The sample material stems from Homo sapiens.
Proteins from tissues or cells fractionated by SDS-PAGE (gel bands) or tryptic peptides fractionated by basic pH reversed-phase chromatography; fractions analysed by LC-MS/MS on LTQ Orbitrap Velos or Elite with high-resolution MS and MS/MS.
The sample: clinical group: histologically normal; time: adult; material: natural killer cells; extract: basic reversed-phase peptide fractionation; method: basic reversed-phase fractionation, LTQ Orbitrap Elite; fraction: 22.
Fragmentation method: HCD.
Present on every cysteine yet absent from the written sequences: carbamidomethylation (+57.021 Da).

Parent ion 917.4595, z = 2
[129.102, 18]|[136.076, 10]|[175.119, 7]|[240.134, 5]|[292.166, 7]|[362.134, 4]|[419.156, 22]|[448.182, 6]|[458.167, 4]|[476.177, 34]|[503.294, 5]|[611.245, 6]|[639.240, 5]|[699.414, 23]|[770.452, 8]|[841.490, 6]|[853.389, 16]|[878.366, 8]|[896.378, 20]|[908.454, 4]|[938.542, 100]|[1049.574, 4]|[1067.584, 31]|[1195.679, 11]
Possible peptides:
  (-17.03)-QSYGGYKEPAAPVSIQR (0.99)
PTMs: cyclisation to pyroglutamate on the N-terminus | Error: -0.7 ppm | Intensity explained: 91% | Source protein: LIM and SH3 domain protein 1 (LASP1, Q14847) | Order taken from the database: Q1-Y3, P12-V13, S14-Q16
Ion assignments: y1 at 175.119 | y4 at 503.294 | y6 at 699.414 | y7 at 770.452 | y8 at 841.490 | y9 at 938.542 | y10 at 1067.584 | y11 at 1195.679 | b3 at 362.134 | b4 at 419.156 | b5 at 476.177 | b6 at 639.240 | b8 at 896.378 | y10-H2O at 1049.574 | b5-H2O at 458.167 | b8-H2O at 878.366 | a5 at 448.182 | a6 at 611.245 | p-H2O 2+ at 908.454 | PAA internal at 240.134 | YK internal at 292.166 | imm. Y at 136.076